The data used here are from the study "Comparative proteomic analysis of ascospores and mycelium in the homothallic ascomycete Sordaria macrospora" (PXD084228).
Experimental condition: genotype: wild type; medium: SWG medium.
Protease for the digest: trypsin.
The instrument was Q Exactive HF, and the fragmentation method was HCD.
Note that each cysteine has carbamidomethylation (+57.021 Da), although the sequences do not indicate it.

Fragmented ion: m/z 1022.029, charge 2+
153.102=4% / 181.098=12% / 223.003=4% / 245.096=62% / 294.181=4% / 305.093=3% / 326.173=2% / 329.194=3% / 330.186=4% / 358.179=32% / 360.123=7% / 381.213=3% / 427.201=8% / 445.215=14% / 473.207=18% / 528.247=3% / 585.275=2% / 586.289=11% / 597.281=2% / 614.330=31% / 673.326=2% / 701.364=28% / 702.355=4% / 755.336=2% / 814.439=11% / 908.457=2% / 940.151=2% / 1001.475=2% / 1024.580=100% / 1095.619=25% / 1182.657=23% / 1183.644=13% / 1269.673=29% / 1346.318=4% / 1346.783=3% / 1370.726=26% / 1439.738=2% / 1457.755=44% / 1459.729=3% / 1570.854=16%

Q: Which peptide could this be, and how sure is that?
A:
1) IDPM[Oxidation]LSTSSAPILSPSTGPR | 99%

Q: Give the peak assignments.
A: 245.096: int PM[Oxidation], 326.173: b3, 329.194: y3, 358.179: int PM[Oxidation]L, 360.123: int DPM[Oxidation], 445.215: a4, 473.207: b4, 586.289: b5, 614.330: y6, 673.326: b6, 701.364: y7, 814.439: y8, 1001.475: b10-H2O, 1024.580: y10, 1095.619: y11, 1182.657: y12, 1269.673: y13, 1370.726: y14, 1439.738: y15-H2O, 1457.755: y15, 1570.854: y16

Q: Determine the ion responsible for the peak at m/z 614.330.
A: m/z 614.330 corresponds to y6, i.e. the last 6 residues (PSTGPR), charge 1+.